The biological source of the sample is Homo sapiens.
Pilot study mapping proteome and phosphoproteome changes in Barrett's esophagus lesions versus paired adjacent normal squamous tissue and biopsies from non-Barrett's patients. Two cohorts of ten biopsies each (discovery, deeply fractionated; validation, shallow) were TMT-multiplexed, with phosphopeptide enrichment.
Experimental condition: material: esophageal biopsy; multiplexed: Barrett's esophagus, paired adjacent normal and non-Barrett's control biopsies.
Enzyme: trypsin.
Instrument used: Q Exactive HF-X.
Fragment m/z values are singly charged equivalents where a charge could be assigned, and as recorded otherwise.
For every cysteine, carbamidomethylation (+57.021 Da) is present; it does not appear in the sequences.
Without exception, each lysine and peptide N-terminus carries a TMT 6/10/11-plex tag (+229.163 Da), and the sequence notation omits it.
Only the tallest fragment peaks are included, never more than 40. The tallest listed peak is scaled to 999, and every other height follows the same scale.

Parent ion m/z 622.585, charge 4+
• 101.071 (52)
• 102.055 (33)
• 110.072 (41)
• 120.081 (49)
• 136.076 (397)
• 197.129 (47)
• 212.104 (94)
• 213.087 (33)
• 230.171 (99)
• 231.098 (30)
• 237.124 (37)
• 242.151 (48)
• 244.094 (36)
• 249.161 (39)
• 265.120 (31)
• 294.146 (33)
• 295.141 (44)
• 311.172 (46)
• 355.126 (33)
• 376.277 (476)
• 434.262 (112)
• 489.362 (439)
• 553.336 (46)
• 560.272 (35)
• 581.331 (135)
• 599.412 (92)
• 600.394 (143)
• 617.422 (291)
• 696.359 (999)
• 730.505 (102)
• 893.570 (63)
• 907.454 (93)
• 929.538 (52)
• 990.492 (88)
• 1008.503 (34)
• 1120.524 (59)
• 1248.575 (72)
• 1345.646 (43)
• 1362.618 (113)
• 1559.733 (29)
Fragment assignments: Q immonium = 101.071; E immonium = 102.055; F immonium = 120.081; Y immonium = 136.076; int PN = 212.104; int DP = 213.087; tag ion = 230.171; int TE = 231.098; int TY-CO = 237.124; int LQ = 242.151; int EN = 244.094; int TY = 265.120; y1 = 376.277; b2 = 434.262; y2 = 489.362; a3 = 553.336; b3 = 581.331; y3-H2O = 599.412; y3-NH3 = 600.394; y3 = 617.422; b4 = 696.359; y4 = 730.505; y5 = 893.570; b6 = 907.454; b7-H2O = 990.492; b7 = 1008.503; b8-NH3 = 1120.524; b9-H2O = 1248.575; b10-H2O = 1362.618
Assignment: GFFDPNTEENLTYLQLK, probability 99%
Monoisotopic mass: 2486.3099 Da; Bond coverage: 10 of 16; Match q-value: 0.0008; Source protein: Desmoplakin (DSP, P15924); Organism: Homo sapiens; Measured neutral mass: 2486.311 Da